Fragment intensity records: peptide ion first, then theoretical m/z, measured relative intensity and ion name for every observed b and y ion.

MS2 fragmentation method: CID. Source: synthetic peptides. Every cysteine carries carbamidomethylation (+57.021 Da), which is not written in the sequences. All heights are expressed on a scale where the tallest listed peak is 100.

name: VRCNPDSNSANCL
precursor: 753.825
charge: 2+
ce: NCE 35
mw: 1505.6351
mz;relative abundance;Annotation
256.177;5;b2
292.133;10;y2
371.669;2;b6 2+
406.175;12;y3
416.207;3;b3
472.206;3;b8 2+
477.213;7;y4
515.722;6;b9 2+
530.250;35;b4
551.241;7;b10 2+
564.245;24;y5
608.262;18;b11 2+
627.303;5;b5
678.288;58;y6
688.278;100;b12 2+
704.291;8;y12 2+
742.330;18;b6
765.320;6;y7
829.362;18;b7
943.405;21;b8
977.399;30;y9
1030.437;17;b9
1101.474;44;b10
1215.517;36;b11
1251.473;3;y11

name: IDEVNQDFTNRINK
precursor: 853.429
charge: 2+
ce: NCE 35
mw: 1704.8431
mz;relative abundance;Annotation
261.156;3;y2
358.161;9;b3
374.240;2;y3
457.229;5;b4
530.341;7;y4
571.272;6;b5
625.318;19;y10 2+
644.384;11;y5
666.813;8;b11 2+
674.852;23;y11 2+
699.331;9;b6
723.355;3;b12 2+
739.373;100;y12 2+
745.432;12;y6
780.376;14;b13 2+
796.887;28;y13 2+
814.358;24;b7
892.500;47;y7
961.426;2;b8
1007.527;23;y8
1062.474;2;b9
1135.585;12;y9
1249.628;17;y10
1332.618;10;b11
1348.697;1;y11
1445.702;13;b12
1559.745;4;b13

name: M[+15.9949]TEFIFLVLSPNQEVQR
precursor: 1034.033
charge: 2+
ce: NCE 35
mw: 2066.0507
mz;relative abundance;Annotation
402.246;1;y3
525.201;2;b4
531.289;1;y4
638.285;3;b5
773.390;2;y6
785.354;2;b6
870.443;67;y7
898.438;21;b7
957.475;100;y8
960.515;3;y16 2+
997.506;30;b8
1070.559;40;y9
1110.590;43;b9
1169.627;17;y10
1197.622;27;b10
1282.711;8;y11
1429.780;9;y12
1536.777;1;b13
1665.819;1;b14
1764.888;2;b15
1892.946;2;b16

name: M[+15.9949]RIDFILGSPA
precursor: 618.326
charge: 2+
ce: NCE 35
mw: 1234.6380
mz;relative abundance;Annotation
187.108;23;y2
274.140;5;y3
331.161;6;y4
417.228;1;b3
444.245;11;y5
453.249;2;b7 2+
481.760;5;b8 2+
525.276;21;b9 2+
532.255;13;b4
544.809;2;y10 2+
557.329;5;y6
573.802;5;b10 2+
679.323;4;b5
704.398;4;y7
792.407;20;b6
819.425;2;y8
905.491;31;b7
962.513;10;b8
1049.545;100;b9

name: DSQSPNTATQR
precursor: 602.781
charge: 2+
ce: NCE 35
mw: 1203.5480
mz;relative abundance;Annotation
303.178;9;y2
331.125;11;b3
394.206;8;y7 2+
404.225;27;y3
418.157;38;b4
437.723;6;y8 2+
475.262;14;y4
501.752;30;y9 2+
545.268;16;y10 2+
576.310;16;y5
629.253;5;b6
690.353;3;y6
730.300;5;b7
787.406;100;y7
801.337;14;b8
874.438;53;y8
902.385;6;b9
1002.496;3;y9
1030.444;8;b10

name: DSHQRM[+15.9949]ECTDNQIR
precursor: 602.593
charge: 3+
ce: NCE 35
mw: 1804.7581
mz;relative abundance;Annotation
312.646;1;b5 2+
340.125;3;b3
386.164;2;b6 2+
416.262;2;y3
450.685;5;b7 2+
453.709;1;y7 2+
468.184;3;b4
518.230;1;y8 2+
530.305;20;y4
581.224;100;b9 2+
591.748;5;y9 2+
624.285;1;b5
638.738;13;b10 2+
645.331;6;y5
669.798;13;y10 2+
695.759;2;b11 2+
733.827;27;y11 2+
746.379;8;y6
759.788;5;b12 2+
771.320;2;b6
802.357;7;y12 2+
816.331;4;b13 2+
906.410;5;y7

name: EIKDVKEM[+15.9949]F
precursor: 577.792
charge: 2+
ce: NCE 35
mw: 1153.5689
mz;relative abundance;Annotation
456.728;62;y7 2+
486.256;38;b4
495.252;38;b8 2+
513.270;100;y8 2+
570.259;25;y4
669.328;25;y5
784.355;50;y6
912.450;12;y7

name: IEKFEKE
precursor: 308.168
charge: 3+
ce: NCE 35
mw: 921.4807
mz;relative abundance;Annotation
148.060;3;y1
243.134;3;b2
276.155;3;y2
340.684;18;y5 2+
388.221;5;b6 2+
405.198;100;y3
552.266;5;y4

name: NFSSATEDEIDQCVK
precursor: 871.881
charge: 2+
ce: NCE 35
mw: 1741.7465
mz;relative abundance;Annotation
262.119;12;b2
349.151;10;b3
406.212;30;y3
436.183;15;b4
446.216;5;y7 2+
503.729;8;y8 2+
507.220;12;b5
534.270;40;y4
568.250;2;y9 2+
608.267;15;b6
618.774;8;y10 2+
649.297;100;y5
654.293;10;y11 2+
697.809;8;y12 2+
737.310;20;b7
741.325;55;y13 2+
762.381;45;y6
814.859;35;y14 2+
852.337;27;b8
891.424;58;y7
981.380;12;b9
1006.451;83;y8
1094.464;40;b10
1135.494;67;y9
1209.491;32;b11
1236.541;70;y10
1307.578;35;y11
1337.549;15;b12
1394.610;32;y12
1481.642;32;y13
1497.580;8;b13
1596.648;25;b14

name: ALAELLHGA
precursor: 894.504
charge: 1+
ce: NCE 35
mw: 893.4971
mz;relative abundance;Annotation
284.135;17;y3
385.208;3;b4
397.219;9;y4
498.292;12;b5
510.303;7;y5
611.376;17;b6
639.346;5;y6
710.383;8;y7
748.435;100;b7
805.457;43;b8
823.467;2;y8

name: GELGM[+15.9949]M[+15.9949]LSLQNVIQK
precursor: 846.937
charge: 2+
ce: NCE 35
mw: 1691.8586
mz;relative abundance;Annotation
275.171;8;y2
357.177;8;b4
388.255;38;y3
487.324;8;y4
504.212;8;b5
521.816;8;y9 2+
595.334;8;y10 2+
601.367;46;y5
651.248;17;b6
668.852;21;y11 2+
697.363;54;y12 2+
729.425;46;y6
753.905;100;y13 2+
764.332;38;b7
818.426;88;y14 2+
929.541;75;y8
964.448;17;b9
1042.625;29;y9
1092.506;21;b10
1189.661;17;y10
1206.549;12;b11
1305.618;33;b12
1336.696;8;y11
1393.718;4;y12
1418.702;29;b13
1546.760;29;b14

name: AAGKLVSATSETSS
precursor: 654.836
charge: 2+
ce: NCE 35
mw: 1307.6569
mz;relative abundance;Annotation
193.082;2;y2
294.130;5;y3
328.198;3;b4
423.172;4;y4
441.282;7;b5
508.275;5;b11 2+
510.204;14;y5
540.350;100;b6
558.798;33;b12 2+
583.799;9;y12 2+
602.314;27;b13 2+
611.252;24;y6
619.317;4;y13 2+
627.382;23;b7
682.289;9;y7
698.420;31;b8
769.321;62;y8
799.467;35;b9
868.389;7;y9
886.499;7;b10
981.474;3;y10
1015.542;19;b11
1116.589;17;b12
1166.590;2;y12

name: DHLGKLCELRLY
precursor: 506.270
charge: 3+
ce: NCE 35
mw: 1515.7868
mz;relative abundance;Annotation
182.081;3;y1
253.093;53;b2
295.165;3;y2
332.692;2;b6 2+
366.177;22;b3
412.708;5;b7 2+
423.199;2;b4
427.215;7;y6 2+
451.266;5;y3
477.229;3;b8 2+
483.758;5;y7 2+
533.771;2;b9 2+
547.805;4;y8 2+
551.294;4;b5
564.350;15;y4
576.316;80;y9 2+
611.822;2;b10 2+
632.858;100;y10 2+
664.378;1;b6
668.364;4;b11 2+
693.393;13;y5
701.387;2;y11 2+
853.424;14;y6
966.508;9;y7

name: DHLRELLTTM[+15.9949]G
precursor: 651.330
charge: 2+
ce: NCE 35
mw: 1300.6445
mz;relative abundance;Annotation
223.075;20;y2
253.093;7;b2
324.122;24;y3
366.177;10;b3
382.706;1;b6 2+
425.170;31;y4
439.248;4;b7 2+
489.772;7;b8 2+
522.278;22;b4
525.287;2;y9 2+
538.254;25;y5
540.296;12;b9 2+
593.816;34;y10 2+
613.814;54;b10 2+
764.405;43;b6
780.381;4;y7
877.489;100;b7
936.482;12;y8
978.537;42;b8
1049.566;10;y9
1079.584;23;b9